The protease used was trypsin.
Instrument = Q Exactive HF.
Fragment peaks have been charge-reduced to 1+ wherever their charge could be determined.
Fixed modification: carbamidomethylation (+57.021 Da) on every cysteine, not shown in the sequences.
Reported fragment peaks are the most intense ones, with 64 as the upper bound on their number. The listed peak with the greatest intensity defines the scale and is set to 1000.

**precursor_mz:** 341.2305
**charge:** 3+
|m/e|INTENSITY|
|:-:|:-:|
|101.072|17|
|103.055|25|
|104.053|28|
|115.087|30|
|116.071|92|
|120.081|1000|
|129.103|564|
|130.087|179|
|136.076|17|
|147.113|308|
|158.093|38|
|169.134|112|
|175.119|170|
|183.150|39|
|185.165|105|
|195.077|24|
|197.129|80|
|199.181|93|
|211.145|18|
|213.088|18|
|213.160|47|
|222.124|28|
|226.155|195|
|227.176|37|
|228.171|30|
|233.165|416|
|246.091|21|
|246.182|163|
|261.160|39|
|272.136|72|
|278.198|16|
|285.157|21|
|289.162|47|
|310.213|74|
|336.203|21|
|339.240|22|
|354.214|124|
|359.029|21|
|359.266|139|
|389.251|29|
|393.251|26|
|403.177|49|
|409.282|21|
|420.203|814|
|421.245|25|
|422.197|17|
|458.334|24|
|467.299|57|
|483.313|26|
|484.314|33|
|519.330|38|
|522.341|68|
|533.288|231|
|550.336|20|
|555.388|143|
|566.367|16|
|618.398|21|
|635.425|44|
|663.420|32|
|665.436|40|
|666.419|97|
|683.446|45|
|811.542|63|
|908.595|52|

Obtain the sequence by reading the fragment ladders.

The precursor has m/z 341.2305 and charge 3+, which gives a neutral mass of 1020.670 Da.

y series, read from the C-terminus, starting from water plus a proton (19.018):
y1 147.113: +128.095 = K
y2 246.182: +99.069 = V
y3 359.266: +113.084 = L/I
y4 458.334: +99.068 = V
y5 555.388: +97.054 = P
y6 683.446: +128.058 = Q
y7 811.542: +128.096 = K
y8 908.595: +97.053 = P
End of the y ladder to MH+: 113.08 = L/I

We read the b series from the N-terminus, starting from a proton (1.007):
b2 211.145: +210.138 = a gap that fits L/I + P (order open)
b3 339.240: +128.095 = K
b4 467.299: +128.059 = Q
b6 663.420: +196.121 = a gap that fits P + V (order open)
Subtracting water and the last b ion from MH+: 340.25 = a gap of unknown composition

LPKQPVIVK matches; calculated mass 1020.670 Da. The ladders do not distinguish L from I.

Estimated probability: 0.99
Interpreted peaks: y1 147.11; y2 246.18; y3 359.27; y4 458.33; y5 555.39; y5++ 278.20; y6 683.45; y7 811.54; y8 908.60; b2 211.15; b3 339.24; b4 467.30; b6 663.42; y1-H2O 129.10; y1-NH3 130.09; y2-H2O 228.17; y6-NH3 666.42; a2 183.15; a6 635.43; PVI internal 310.21; PKQ internal 354.21; PVIV internal 409.28; PKQPV internal 550.34; Imm-Q 101.07